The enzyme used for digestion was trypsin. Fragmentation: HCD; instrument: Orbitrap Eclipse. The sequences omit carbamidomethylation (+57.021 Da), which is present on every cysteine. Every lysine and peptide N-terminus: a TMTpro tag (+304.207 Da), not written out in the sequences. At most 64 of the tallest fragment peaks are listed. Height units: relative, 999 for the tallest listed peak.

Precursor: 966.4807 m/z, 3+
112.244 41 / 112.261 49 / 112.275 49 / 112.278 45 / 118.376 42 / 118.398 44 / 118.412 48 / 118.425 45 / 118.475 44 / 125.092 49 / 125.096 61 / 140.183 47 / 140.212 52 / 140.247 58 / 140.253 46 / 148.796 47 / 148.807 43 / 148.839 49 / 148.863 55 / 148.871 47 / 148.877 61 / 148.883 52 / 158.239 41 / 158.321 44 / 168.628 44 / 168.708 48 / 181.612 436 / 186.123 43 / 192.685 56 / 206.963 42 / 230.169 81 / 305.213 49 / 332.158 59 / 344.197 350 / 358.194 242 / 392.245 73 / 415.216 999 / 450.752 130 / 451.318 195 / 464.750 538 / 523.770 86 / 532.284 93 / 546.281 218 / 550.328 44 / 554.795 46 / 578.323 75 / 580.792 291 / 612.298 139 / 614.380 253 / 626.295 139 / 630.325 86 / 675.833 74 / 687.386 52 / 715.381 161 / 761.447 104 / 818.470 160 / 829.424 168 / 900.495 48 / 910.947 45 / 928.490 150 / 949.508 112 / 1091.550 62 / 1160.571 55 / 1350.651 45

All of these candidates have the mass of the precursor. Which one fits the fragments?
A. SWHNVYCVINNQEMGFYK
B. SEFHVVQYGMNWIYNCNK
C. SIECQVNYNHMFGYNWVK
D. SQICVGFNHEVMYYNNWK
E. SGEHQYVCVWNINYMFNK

A

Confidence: firm
Assignments: 451.318: y1, 614.380: y2, 761.447: y3, 818.470: y4, 949.508: y5, 392.245: b1, 578.323: b2, 715.381: b3, 358.194: b3++, 829.424: b4, 415.216: b4++, 928.490: b5, 464.750: b5++, 1091.550: b6, 546.281: b6++, 626.295: b7++, 1350.651: b8, 675.833: b8++, 550.328: a2, 687.386: a3, 900.495: a5, 305.213: cleaved tag